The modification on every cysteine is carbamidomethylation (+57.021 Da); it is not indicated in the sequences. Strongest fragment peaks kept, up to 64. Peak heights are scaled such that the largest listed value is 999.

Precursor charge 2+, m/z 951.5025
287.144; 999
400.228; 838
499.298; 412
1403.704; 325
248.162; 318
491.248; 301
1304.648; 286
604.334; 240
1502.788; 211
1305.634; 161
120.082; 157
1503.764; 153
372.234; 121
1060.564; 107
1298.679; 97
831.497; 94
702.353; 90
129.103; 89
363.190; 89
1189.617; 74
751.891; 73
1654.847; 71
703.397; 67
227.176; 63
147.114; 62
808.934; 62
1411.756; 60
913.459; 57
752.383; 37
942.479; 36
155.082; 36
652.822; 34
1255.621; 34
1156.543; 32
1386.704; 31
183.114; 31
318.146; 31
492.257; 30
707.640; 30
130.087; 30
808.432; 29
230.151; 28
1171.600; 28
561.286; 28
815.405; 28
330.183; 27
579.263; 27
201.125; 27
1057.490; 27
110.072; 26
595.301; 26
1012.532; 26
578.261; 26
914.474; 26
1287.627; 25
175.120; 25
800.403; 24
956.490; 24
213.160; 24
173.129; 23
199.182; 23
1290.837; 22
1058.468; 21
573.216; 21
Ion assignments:
147.114 y1 +K
248.162 y2 +T
363.190 y3 +D
491.248 y5 +GA
604.334 y6 +I
703.397 y7 +V
831.497 y8 +K
1060.564 y10 +ND
1189.617 y11 +E
595.301 y11++
1304.648 y12 +D
652.822 y12++
1403.704 y13 +V
702.353 y13++
1502.788 y14 +V
751.891 y14++
808.432 y15++ +I
287.144 b2 +[+42.0106]-ML
400.228 b3 +I
499.298 b4 +V
956.490 b8
1298.679 b11 +DKV
1411.756 b12 +I
1654.847 b15 +GAD
129.103 y1-H2O
130.087 y1-NH3
230.151 y2-H2O
1171.600 y11-H2O
1287.627 y12-NH3
372.234 a3
199.182 internal-LI-CO
213.160 internal-IV
227.176 internal-LI
Call: [+42.0106]-MLIVVDENDKVIGADTK (very strong)
Elemental formula: C82H140N20O29S
Monoisotopic mass: 1900.9816 Da
Source protein: Isopentenyl-diphosphate delta-isomerase 2 (IDI2, Q9BXS1)
Position in protein: 20-36
Organism: Homo sapiens
Measured neutral mass: 1900.990 Da

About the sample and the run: Sample from Homo sapiens. The fragments were produced by HCD.